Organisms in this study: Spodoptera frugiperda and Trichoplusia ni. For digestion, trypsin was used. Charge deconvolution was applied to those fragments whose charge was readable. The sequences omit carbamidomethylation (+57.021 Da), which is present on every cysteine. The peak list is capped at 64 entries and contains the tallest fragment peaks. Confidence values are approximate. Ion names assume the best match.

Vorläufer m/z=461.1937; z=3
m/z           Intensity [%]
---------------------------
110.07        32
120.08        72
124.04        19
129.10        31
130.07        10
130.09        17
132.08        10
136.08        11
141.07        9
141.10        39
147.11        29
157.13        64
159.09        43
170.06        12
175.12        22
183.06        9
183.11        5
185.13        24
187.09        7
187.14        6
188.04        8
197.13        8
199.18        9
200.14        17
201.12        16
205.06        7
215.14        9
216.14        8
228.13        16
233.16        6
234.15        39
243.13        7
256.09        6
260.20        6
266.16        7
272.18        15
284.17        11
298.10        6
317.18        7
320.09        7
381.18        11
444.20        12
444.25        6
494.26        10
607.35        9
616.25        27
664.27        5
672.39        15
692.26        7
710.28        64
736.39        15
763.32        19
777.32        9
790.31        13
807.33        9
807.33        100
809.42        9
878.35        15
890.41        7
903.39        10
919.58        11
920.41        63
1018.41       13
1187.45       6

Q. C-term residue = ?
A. It is lysine (K).

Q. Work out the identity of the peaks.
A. y1 +K = 147.11; y2 +H = 284.17; y3 +C = 444.20; y5 +GD = 616.25; y6 +F = 763.32; y7 +D = 878.35; y1-H2O = 129.10; y1-NH3 = 130.09; y2-H2O = 266.16; y9-CH4SO = 1018.41; a2 = 272.18; int(GM[+15.9949]D) = 320.09; imm. H = 110.07; imm. F = 120.08; imm. W = 159.09

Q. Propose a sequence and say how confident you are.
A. IWGM[+15.9949]DFGDCHK
P(correct): 98%

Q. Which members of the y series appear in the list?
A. y1, y2, y3, y5, y6 and y7.

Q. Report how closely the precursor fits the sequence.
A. A theoretical m/z of 461.1936 puts the error at +0.1 ppm.